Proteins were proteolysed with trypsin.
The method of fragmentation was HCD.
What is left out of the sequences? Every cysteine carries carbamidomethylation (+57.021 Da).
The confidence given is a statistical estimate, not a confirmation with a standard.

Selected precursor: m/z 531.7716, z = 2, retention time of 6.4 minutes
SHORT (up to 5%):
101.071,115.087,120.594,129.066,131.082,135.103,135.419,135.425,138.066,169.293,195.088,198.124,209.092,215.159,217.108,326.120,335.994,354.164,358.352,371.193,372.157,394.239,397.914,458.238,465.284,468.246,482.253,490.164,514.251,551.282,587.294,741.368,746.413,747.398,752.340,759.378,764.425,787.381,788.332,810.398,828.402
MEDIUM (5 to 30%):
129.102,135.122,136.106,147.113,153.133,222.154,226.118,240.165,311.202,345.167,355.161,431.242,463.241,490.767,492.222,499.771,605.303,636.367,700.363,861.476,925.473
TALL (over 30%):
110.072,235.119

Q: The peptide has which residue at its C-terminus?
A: Lysine (K)

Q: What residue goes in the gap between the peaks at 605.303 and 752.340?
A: Observed 147.037, residue mass 147.035, matched to methionine (M) with oxidation.

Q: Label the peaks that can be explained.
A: 153.133 y1 +K(+6.02), 240.165 y2 +S, 311.202 y3 +A, 458.238 y4 +M(+15.99), 700.363 y6 +EL, 925.473 y8 +PQ, 463.241 y8++, 235.119 b2 +HP, 492.222 b4 +QE, 605.303 b5 +L, 752.340 b6 +M(+15.99), 135.122 y1-H2O, 136.106 y1-NH3, 222.154 y2-H2O, 394.239 y4-CH4SO, 636.367 y6-CH4SO, 764.425 y7-CH4SO, 861.476 y8-CH4SO, 431.242 y8-CH4SO++, 217.108 b2-H2O, 345.167 b3-H2O, 587.294 b5-H2O, 759.378 b7-CH4SO, 499.771 prec-CH4SO++, 198.124 internal PQ-CO, 226.118 internal PQ, 355.161 internal PQE, 371.193 internal QEL, 468.246 internal PQEL, 101.071 immonium Q, 110.072 immonium H

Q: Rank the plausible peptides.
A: HPQELM(+15.99)ASK(+6.02) (0.99)

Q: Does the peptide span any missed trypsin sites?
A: Zero missed sites.

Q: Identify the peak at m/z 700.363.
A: m/z 700.363 is assigned as y6, that is, the last 6 residues (ELMASK), charge 1+.

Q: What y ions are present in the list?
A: y1, y2, y3, y4, y6 and y8.